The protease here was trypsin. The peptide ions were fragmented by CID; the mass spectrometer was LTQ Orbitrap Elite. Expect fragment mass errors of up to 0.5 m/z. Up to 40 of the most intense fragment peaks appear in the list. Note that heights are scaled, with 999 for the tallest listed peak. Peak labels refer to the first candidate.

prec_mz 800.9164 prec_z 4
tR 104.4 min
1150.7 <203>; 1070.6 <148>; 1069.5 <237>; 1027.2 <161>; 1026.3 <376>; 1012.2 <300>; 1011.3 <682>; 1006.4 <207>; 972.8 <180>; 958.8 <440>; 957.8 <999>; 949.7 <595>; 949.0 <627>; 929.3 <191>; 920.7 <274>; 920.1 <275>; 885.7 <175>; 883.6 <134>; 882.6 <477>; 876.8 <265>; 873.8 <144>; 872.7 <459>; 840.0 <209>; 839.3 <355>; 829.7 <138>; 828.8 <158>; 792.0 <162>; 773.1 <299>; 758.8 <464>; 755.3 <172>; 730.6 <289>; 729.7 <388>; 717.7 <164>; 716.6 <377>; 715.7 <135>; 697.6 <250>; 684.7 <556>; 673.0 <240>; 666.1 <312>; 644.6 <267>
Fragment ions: 716.6 is y12++, 773.1 is y13++ +L, 872.7 is y15++ +QA, 929.3 is y16++ +L, 957.8 is y17++ +G, 1026.3 is y18++ +H, 684.7 is y18+++, 755.3 is y20+++ +IV, 839.3 is y22+++ +HD, 972.8 is y26+++, 1150.7 is b11, 644.6 is b12++ +H, 673.0 is b13++ +G, 729.7 is b14++ +L, 828.8 is b16++ +QA, 885.7 is b17++ +L, 920.1 is y24+++ or y16-H2O++
Plausible peptides:
- GLDASIEHDIVHGLQALPSRIEQMLSQDK (99%)
PTMs: none | Molecular formula: C137H226N40O46S | Monoisotopic mass: 3199.6296 Da | Mass error: +2.2 ppm | Backbone bonds with an ion: 9 of 28 | Observed mass: 3199.636 Da | Stretches of unproven order: G1-D3, A4-E7, H8-D9, I10-V11, Q15-A16, P18-K29